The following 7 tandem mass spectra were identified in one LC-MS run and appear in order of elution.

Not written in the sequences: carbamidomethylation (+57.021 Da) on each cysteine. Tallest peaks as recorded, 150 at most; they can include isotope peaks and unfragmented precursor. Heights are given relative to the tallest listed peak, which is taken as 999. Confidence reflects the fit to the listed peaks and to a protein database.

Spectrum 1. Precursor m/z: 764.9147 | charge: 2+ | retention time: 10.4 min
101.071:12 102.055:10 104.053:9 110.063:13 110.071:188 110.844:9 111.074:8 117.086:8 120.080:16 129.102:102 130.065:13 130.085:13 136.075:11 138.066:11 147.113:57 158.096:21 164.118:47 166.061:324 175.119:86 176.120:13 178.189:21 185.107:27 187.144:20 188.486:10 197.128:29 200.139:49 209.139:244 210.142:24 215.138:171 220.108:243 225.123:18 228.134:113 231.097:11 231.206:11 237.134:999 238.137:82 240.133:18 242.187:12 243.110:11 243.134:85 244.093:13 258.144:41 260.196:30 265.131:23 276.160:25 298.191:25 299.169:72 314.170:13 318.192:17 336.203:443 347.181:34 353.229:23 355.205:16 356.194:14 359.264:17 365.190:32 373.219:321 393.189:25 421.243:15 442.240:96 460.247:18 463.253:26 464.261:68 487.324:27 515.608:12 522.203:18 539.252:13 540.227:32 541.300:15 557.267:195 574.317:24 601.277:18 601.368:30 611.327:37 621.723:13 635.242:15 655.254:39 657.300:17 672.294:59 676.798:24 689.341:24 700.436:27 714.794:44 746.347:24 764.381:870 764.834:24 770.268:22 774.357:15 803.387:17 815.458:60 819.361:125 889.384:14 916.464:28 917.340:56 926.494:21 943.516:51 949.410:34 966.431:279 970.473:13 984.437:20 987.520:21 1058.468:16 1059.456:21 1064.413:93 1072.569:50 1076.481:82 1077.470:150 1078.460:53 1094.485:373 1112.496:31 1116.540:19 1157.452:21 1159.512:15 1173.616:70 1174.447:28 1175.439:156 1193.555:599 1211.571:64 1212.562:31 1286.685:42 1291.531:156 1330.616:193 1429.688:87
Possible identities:
1. EILTEQDVNGAVLK 90%
What each peak is:
m/z 147.113: y1 +K
m/z 260.196: y2 +L
m/z 359.264: y3 +V
m/z 487.324: y5 +GA
m/z 601.368: y6 +N
m/z 700.436: y7 +V
m/z 815.458: y8 +D
m/z 943.516: y9 +Q
m/z 1072.569: y10 +E
m/z 1173.616: y11 +T
m/z 1286.685: y12 +L
m/z 243.134: b2 +EI
m/z 129.102: y1-H2O
m/z 130.085: y1-NH3
m/z 242.187: y2-H2O
m/z 926.494: y9-NH3
m/z 463.253: y9-H2O++
m/z 225.123: b2-H2O
m/z 102.055: a1
m/z 215.138: a2
m/z 101.071: imm. Q

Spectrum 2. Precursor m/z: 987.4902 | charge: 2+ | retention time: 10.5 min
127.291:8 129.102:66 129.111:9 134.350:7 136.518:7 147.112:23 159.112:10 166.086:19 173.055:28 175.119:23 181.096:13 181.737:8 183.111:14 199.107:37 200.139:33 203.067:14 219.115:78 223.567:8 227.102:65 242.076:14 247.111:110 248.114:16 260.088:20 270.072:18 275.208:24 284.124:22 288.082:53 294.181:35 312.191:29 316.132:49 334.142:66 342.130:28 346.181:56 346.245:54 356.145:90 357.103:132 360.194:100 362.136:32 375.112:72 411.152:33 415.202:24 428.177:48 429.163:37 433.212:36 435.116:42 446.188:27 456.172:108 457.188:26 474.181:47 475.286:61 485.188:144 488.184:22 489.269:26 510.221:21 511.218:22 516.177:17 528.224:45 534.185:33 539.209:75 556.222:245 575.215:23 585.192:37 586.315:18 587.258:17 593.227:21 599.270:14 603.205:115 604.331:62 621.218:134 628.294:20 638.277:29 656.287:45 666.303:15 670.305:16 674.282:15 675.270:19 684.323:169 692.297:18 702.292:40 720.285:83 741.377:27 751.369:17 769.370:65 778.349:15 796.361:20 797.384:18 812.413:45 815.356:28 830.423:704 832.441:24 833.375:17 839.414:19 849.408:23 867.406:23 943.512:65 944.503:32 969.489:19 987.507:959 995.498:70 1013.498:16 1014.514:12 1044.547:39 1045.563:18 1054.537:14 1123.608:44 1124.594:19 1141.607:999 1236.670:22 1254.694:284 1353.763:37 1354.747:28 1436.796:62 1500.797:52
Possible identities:
1. DGDSVM[+15.9949]VLPTIPEEEAKK 99%
What each peak is:
m/z 147.112: y1 +K
m/z 275.208: y2 +K
m/z 346.245: y3 +A
m/z 475.286: y4 +E
m/z 604.331: y5 +E
m/z 830.423: y7 +PE
m/z 943.512: y8 +I
m/z 1044.547: y9 +T
m/z 1141.607: y10 +P
m/z 1254.694: y11 +L
m/z 1353.763: y12 +V
m/z 1500.797: y13 +M[+15.9949]
m/z 173.055: b2 +DG
m/z 288.082: b3 +D
m/z 375.112: b4 +S
m/z 474.181: b5 +V
m/z 621.218: b6 +M[+15.9949]
m/z 720.285: b7 +V
m/z 833.375: b8 +L
m/z 129.102: y1-H2O
m/z 586.315: y5-H2O
m/z 812.413: y7-H2O
m/z 1123.608: y10-H2O
m/z 1124.594: y10-NH3
m/z 1236.670: y11-H2O
m/z 1436.796: y13-CH4SO
m/z 270.072: b3-H2O
m/z 357.103: b4-H2O
m/z 456.172: b5-H2O
m/z 603.205: b6-H2O
m/z 656.287: b7-CH4SO
m/z 769.370: b8-CH4SO
m/z 815.356: b8-H2O
m/z 260.088: a3
m/z 446.188: a5
m/z 181.096: internal PT-H2O
m/z 199.107: internal PT
m/z 200.139: internal AK
m/z 203.067: internal DS
m/z 219.115: internal VM[+15.9949]-CO
m/z 227.102: internal PE
m/z 247.111: internal VM[+15.9949]
m/z 294.181: internal LPT-H2O
m/z 312.191: internal LPT
m/z 316.132: internal SVM[+15.9949]-H2O
m/z 334.142: internal SVM[+15.9949]
m/z 346.181: internal VM[+15.9949]V
m/z 356.145: internal PEE
m/z 360.194: internal M[+15.9949]VL
m/z 433.212: internal SVM[+15.9949]V
m/z 485.188: internal PEEE
m/z 556.222: internal PEEEA
m/z 684.323: internal PEEEAK
m/z 248.114: internal VM[+15.9949] isotope

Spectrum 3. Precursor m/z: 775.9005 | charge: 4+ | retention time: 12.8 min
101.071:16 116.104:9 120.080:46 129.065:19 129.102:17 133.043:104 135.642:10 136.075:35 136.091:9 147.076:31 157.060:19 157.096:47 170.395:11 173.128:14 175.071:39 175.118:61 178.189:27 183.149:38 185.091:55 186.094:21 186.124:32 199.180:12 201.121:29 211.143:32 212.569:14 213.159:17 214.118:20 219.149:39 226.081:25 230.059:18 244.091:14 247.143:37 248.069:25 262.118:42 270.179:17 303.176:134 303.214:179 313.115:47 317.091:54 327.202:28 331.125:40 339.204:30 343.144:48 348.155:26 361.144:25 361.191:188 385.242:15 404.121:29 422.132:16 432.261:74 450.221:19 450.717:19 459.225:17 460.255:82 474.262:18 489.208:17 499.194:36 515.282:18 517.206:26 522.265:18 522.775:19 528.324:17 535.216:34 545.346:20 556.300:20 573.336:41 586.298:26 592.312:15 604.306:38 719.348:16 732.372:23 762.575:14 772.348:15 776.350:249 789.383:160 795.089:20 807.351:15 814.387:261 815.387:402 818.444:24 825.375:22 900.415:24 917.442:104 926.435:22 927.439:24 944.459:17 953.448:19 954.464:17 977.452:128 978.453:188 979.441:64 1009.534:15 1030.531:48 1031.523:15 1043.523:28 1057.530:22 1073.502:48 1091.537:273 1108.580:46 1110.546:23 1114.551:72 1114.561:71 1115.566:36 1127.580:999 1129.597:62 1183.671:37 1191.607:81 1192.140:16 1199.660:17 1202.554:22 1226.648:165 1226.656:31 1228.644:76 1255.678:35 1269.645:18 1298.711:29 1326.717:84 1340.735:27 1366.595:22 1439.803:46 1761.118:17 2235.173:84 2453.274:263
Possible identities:
1. SSCSLIAFNSDRPGVLGIVPLQGQGEDKR 99%
What each peak is:
m/z 175.118: y1 +R
m/z 303.214: y2 +K
m/z 604.306: y5 +GED
m/z 789.383: y7 +GQ
m/z 917.442: y8 +Q
m/z 459.225: y8++
m/z 1030.531: y9 +L
m/z 1127.580: y10 +P
m/z 1226.648: y11 +V
m/z 2235.173: y21
m/z 2453.274: y23 +AF
m/z 175.071: b2 +SS
m/z 422.132: b4 +CS
m/z 535.216: b5 +L
m/z 586.298: y5-H2O
m/z 772.348: y7-NH3
m/z 900.415: y8-NH3
m/z 450.221: y8-H2O++
m/z 450.717: y8-NH3++
m/z 1110.546: y10-NH3
m/z 157.060: b2-H2O
m/z 317.091: b3-H2O
m/z 404.121: b4-H2O
m/z 517.206: b5-H2O
m/z 147.076: a2
m/z 129.102: internal GV-CO
m/z 157.096: internal GV
m/z 173.128: internal SL-CO
m/z 183.149: internal PL-CO
m/z 201.121: internal SL
m/z 211.143: internal PL
m/z 213.159: internal VL
m/z 230.059: internal SC-H2O
m/z 248.069: internal SC
m/z 262.118: internal FN
m/z 270.179: internal GVL
m/z 327.202: internal GVLG
m/z 339.204: internal PLQ
m/z 385.242: internal SLIA
m/z 101.071: imm. Q
m/z 120.080: imm. F
m/z 133.043: imm. C(cam)

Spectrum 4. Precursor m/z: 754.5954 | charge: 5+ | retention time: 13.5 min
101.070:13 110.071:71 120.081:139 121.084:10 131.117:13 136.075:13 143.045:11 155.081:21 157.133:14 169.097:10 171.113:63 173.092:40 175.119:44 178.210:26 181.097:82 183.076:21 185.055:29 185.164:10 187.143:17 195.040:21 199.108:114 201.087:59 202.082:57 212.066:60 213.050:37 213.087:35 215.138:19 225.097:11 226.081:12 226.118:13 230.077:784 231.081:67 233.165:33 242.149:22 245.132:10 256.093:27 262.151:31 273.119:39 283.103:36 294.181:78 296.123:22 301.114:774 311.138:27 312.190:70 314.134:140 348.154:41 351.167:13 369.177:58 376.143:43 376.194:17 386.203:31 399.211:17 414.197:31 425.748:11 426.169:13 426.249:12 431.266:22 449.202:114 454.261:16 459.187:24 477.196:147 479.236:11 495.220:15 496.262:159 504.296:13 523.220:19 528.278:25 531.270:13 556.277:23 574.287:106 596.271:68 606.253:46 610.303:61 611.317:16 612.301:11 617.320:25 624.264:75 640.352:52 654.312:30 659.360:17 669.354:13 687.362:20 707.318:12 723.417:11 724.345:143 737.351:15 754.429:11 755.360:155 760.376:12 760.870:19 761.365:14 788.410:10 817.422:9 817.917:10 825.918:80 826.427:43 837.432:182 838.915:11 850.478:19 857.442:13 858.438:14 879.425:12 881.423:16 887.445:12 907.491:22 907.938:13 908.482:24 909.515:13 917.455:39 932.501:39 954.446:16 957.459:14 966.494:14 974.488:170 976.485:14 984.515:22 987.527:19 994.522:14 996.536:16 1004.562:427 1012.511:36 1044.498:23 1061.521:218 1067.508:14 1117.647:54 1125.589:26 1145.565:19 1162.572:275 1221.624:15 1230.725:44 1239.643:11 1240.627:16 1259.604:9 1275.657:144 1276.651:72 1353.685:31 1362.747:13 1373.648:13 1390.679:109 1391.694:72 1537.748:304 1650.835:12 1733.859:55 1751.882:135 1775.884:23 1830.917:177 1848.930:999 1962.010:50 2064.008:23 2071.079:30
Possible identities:
1. EAFLQNSSVLDRLPQPAESSTHMLLPGPLHSLQR 90%
What each peak is:
m/z 175.119: y1 +R
m/z 640.352: y5
m/z 850.478: y7 +PL
m/z 425.748: y7++
m/z 454.261: y8++ +G
m/z 1004.562: y9 +P
m/z 1117.647: y10 +L
m/z 1230.725: y11 +L
m/z 987.527: y18++
m/z 2071.079: y19 +P
m/z 201.087: b2 +EA
m/z 348.154: b3 +F
m/z 976.485: b9
m/z 1733.859: b32++
m/z 183.076: b2-H2O
m/z 1848.930: b17-H2O
m/z 173.092: a2
m/z 101.070: imm. Q
m/z 110.071: imm. H
m/z 120.081: imm. F
m/z 121.084: imm. F isotope

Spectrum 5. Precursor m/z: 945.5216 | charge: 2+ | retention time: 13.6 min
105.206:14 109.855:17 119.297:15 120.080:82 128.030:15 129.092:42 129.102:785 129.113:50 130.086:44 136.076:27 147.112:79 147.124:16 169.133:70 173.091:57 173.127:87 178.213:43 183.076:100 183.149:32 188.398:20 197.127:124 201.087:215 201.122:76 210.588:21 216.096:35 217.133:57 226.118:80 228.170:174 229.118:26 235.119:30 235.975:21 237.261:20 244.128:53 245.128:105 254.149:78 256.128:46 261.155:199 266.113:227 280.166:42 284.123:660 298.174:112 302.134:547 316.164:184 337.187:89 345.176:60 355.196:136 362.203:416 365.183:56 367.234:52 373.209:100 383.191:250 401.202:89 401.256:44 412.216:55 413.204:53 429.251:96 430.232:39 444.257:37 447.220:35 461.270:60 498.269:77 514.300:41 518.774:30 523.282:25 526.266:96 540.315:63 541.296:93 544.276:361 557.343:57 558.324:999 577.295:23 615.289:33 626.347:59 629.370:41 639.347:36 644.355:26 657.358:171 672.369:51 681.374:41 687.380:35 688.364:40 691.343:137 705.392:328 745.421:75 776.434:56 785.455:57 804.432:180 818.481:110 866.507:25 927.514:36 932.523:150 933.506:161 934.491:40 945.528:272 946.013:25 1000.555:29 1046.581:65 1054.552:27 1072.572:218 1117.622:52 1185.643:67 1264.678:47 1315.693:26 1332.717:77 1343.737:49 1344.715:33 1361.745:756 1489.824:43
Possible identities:
1. EATVKPFAIDIFPVTNK 99%
What each peak is:
m/z 147.112: y1 +K
m/z 261.155: y2 +N
m/z 362.203: y3 +T
m/z 461.270: y4 +V
m/z 558.324: y5 +P
m/z 705.392: y6 +F
m/z 818.481: y7 +I
m/z 933.506: y8 +D
m/z 1046.581: y9 +I
m/z 1117.622: y10 +A
m/z 1264.678: y11 +F
m/z 1361.745: y12 +P
m/z 681.374: y12++
m/z 1489.824: y13 +K
m/z 745.421: y13++
m/z 201.087: b2 +EA
m/z 302.134: b3 +T
m/z 401.202: b4 +V
m/z 626.347: b6 +KP
m/z 1072.572: b10
m/z 1185.643: b11 +I
m/z 1332.717: b12 +F
m/z 129.102: y1-H2O
m/z 130.086: y1-NH3
m/z 244.128: y2-NH3
m/z 345.176: y3-NH3
m/z 540.315: y5-H2O
m/z 541.296: y5-NH3
m/z 687.380: y6-H2O
m/z 688.364: y6-NH3
m/z 1343.737: y12-H2O
m/z 1344.715: y12-NH3
m/z 672.369: y12-H2O++
m/z 183.076: b2-H2O
m/z 284.123: b3-H2O
m/z 383.191: b4-H2O
m/z 1054.552: b10-H2O
m/z 1315.693: b12-NH3
m/z 173.091: a2
m/z 373.209: a4
m/z 169.133: internal PV-CO
m/z 173.127: internal TV-CO
m/z 197.127: internal PV
m/z 201.122: internal TV
m/z 216.096: internal TN
m/z 217.133: internal PF-CO
m/z 228.170: internal VK
m/z 229.118: internal ID
m/z 245.128: internal PF
m/z 280.166: internal PVT-H2O
m/z 298.174: internal PVT
m/z 316.164: internal PFA
m/z 412.216: internal PVTN
m/z 429.251: internal PFAI
m/z 444.257: internal KPFA
m/z 447.220: internal FAID
m/z 544.276: internal PFAID
m/z 657.358: internal PFAIDI
m/z 120.080: imm. F

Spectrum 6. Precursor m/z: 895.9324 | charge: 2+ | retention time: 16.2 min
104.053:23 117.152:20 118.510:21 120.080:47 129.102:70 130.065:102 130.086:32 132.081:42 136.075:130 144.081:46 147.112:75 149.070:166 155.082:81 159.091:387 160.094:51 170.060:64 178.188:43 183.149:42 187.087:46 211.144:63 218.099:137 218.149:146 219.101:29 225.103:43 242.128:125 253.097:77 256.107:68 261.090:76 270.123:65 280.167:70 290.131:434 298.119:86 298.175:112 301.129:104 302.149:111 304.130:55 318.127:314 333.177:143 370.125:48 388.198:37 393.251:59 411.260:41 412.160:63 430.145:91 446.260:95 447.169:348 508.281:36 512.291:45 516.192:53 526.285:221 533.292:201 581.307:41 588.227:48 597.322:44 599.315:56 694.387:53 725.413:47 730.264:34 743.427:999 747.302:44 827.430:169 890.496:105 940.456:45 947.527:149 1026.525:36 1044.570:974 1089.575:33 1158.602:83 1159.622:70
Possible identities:
1. WMEWNPGFPLSIDAK 99%
What each peak is:
m/z 147.112: y1 +K
m/z 218.149: y2 +A
m/z 333.177: y3 +D
m/z 446.260: y4 +I
m/z 533.292: y5 +S
m/z 743.427: y7 +PL
m/z 890.496: y8 +F
m/z 947.527: y9 +G
m/z 1044.570: y10 +P
m/z 1158.602: y11 +N
m/z 318.127: b2 +WM
m/z 447.169: b3 +E
m/z 129.102: y1-H2O
m/z 130.086: y1-NH3
m/z 725.413: y7-H2O
m/z 730.264: b5-NH3
m/z 290.131: a2
m/z 155.082: internal PG
m/z 183.149: internal PL-CO
m/z 211.144: internal PL
m/z 261.090: internal ME
m/z 280.167: internal PLS-H2O
m/z 298.175: internal PLS
m/z 301.129: internal WN
m/z 302.149: internal PGF
m/z 411.260: internal PLSI
m/z 526.285: internal PLSID
m/z 597.322: internal PLSIDA
m/z 599.315: internal PGFPLS
m/z 104.053: imm. M
m/z 120.080: imm. F
m/z 159.091: imm. W
m/z 160.094: imm. W isotope

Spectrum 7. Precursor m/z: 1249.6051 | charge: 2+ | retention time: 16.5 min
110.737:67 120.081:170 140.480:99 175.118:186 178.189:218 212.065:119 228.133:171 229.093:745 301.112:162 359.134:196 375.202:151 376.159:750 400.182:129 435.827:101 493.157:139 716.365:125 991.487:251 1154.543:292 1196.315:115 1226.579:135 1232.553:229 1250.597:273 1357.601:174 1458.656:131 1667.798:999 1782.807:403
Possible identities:
1. NNFLNIDPITMAYSLNSSAQER 90%
What each peak is:
m/z 175.118: y1 +R
m/z 991.487: y9
m/z 1154.543: y10 +Y
m/z 1667.798: y15
m/z 1782.807: y16 +D
m/z 229.093: b2 +NN
m/z 376.159: b3 +F
m/z 716.365: b6 +LNI
m/z 212.065: b2-NH3
m/z 359.134: b3-NH3
m/z 228.133: internal LN
m/z 375.202: internal NFL
m/z 120.081: imm. F

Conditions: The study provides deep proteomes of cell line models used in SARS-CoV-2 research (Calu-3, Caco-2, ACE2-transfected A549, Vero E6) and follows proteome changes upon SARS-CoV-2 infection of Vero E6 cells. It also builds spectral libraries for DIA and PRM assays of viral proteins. Recorded for this sample: material: cells. Enzymatic digestion was performed using trypsin. Instrument = Orbitrap Fusion Lumos.